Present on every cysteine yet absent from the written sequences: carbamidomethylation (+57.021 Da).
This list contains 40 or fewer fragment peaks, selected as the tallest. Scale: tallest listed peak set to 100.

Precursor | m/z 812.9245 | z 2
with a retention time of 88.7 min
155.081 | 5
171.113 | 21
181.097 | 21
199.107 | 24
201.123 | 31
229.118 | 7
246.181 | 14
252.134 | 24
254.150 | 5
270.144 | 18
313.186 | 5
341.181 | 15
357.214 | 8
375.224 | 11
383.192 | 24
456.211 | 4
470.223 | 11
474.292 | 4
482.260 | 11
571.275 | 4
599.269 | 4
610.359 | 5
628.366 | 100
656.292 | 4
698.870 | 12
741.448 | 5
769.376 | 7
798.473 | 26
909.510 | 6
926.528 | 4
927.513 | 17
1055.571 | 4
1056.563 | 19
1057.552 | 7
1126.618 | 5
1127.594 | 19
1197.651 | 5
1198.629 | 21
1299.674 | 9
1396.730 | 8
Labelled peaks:
ion	m/z
y2 +VK	246.181
y3 +E	375.224
y4 +V	474.292
y6 +PG	628.366
y7 +L	741.448
y8 +G	798.473
y9 +Q[+0.9840]	927.513
y10 +E	1056.563
y11 +A	1127.594
y12 +A	1198.629
y13 +T	1299.674
y14 +P	1396.730
y14^2	698.870
b2 +DI	229.118
y3-18	357.214
y6-18	610.359
y9-18	909.510
a2	201.123
internal-PG	155.081
internal-GL	171.113
internal-PT-18	181.097
internal-PT	199.107
internal-PTA-18	252.134
internal-PGV	254.150
internal-PTA	270.144
internal-PTAA	341.181
internal-PGVE	383.192
internal-PTAAE	470.223
internal-PGVEV	482.260
internal-PTAAEQ[+0.9840]	599.269
Top candidate: DIPTAAEQ[+0.9840]GLPGVEVK
How sure: high, 98%
Modified residues: deamidation on Q8; Elemental formula: C71H117N17O26; Theoretical neutral mass: 1623.8356 Da; Explained intensity: 91%; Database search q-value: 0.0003; Protein: Extra-cytoplasmic Solute Receptor (bug, Q1LS60); Position in protein: 236-251; Organism: Cupriavidus metallidurans

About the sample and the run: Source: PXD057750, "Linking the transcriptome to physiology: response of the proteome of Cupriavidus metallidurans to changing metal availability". The specimen is from Cupriavidus metallidurans CH34. Experimental condition: medium: Tris-buffered mineral salt medium with sodium gluconate. The protease here was trypsin. The spectra come from Orbitrap Exploris 480, and fragmentation was by HCD.